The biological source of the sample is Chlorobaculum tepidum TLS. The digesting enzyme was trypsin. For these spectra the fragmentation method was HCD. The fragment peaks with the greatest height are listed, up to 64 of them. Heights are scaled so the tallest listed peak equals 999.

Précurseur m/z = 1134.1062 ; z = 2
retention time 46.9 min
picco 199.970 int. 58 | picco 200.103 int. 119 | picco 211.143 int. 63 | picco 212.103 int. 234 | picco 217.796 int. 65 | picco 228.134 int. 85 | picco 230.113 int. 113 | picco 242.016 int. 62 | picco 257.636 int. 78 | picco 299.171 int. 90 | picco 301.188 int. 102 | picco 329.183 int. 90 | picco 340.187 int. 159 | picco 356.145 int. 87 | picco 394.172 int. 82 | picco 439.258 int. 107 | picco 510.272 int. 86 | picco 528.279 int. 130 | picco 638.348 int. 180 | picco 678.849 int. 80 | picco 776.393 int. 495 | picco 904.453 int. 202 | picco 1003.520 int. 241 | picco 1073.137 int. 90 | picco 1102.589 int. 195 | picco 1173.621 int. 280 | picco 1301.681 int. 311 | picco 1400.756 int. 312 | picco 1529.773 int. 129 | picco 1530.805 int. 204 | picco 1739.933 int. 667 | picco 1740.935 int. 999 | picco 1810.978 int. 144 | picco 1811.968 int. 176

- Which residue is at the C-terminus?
  R = arginine.

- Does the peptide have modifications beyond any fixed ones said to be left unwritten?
  The answer is no.

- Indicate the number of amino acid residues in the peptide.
  A total of 21 residues.

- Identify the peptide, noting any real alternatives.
  ASAVQAPIEVQAVVQPEEVFR
Conf.: 99%

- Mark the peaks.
  776.39 -> y6, 904.45 -> y7, 1003.52 -> y8, 1102.59 -> y9, 1173.62 -> y10, 1301.68 -> y11, 1400.76 -> y12, 1739.93 -> y15, 1810.98 -> y16, 230.11 -> b3, 329.18 -> b4, 528.28 -> b6, 212.10 -> b3-H2O, 510.27 -> b6-H2O, 301.19 -> a4, 200.10 -> internal-QA, 211.14 -> internal-PI, 228.13 -> internal-VQ, 299.17 -> internal-AVQ, 340.19 -> internal-PIE, 356.15 -> internal-PEE, 439.26 -> internal-PIEV, 638.35 -> internal-PIEVQA, 1740.94 -> y15 isotope, 1811.97 -> y16 isotope

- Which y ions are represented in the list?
  y6, y7, y8, y9, y10, y11, y12, y15 and y16.

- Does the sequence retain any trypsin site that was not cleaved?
  No missed cleavages.

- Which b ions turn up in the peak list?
  b3, b4 and b6.